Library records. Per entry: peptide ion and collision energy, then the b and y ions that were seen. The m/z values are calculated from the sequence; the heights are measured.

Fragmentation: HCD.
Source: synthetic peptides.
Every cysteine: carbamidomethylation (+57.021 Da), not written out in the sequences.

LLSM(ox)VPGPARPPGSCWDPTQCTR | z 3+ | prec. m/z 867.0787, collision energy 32
175.119 2 y1
227.175 5 b2
314.207 6 b3
461.243 7 b4
560.311 3 b5
762.356 43 y6
781.330 3 y13^2+
943.425 4 y16^2+
971.936 6 y17^2+
1020.462 100 y18^2+
1069.997 6 y19^2+
1187.030 3 y21^2+

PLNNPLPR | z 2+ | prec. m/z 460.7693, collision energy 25
175.119 3 y1
211.144 31 b2
241.658 1 y4^2+
272.172 19 y2
325.187 18 b3
355.701 1 y6^2+
385.256 4 y3
412.243 3 y7^2+
439.230 19 b4
482.309 60 y4
536.283 1 b5
596.352 24 y5
649.367 3 b6
710.394 100 y6
823.478 31 y7

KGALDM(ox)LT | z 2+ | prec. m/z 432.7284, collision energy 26
120.066 75 y1
186.124 1 b2
233.150 15 y2
243.140 1 b5^2+
257.161 3 b3
316.657 65 b6^2+
370.245 11 b4
373.199 1 b7^2+
380.185 1 y3
485.272 29 b5
495.212 1 y4
632.307 100 b6
745.391 64 b7

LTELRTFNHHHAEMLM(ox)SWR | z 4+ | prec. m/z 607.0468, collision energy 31
175.119 13 y1
215.139 24 b2
298.136 2 y4^2+
354.679 5 y5^2+
361.198 7 y2
420.199 3 y6^2+
448.230 29 y3
462.906 6 b11^3+
486.585 5 b12^3+
529.599 38 b13^3+
573.279 15 b14^3+
588.768 21 y9^2+
595.266 35 y4
657.298 10 y10^2+
693.855 10 b11^2+
694.668 18 y16^3+
737.683 55 y17^3+
751.023 15 b18^3+
771.365 100 y18^3+
793.895 31 b13^2+
839.390 12 y6
859.415 33 b14^2+
915.957 8 b15^2+
968.433 8 y7
1039.470 14 y8
1176.529 7 y9

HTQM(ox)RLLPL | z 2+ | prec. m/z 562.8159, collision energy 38
132.102 1 y1
229.155 100 y2
239.114 41 b2
335.658 14 b5^2+
342.239 3 y3
367.172 2 b3
392.200 17 b6^2+
448.742 11 b7^2+
497.269 2 b8^2+
611.424 6 y5
670.309 3 b5
758.459 2 y6
783.393 6 b6
886.518 9 y7
896.477 8 b7
987.566 15 y8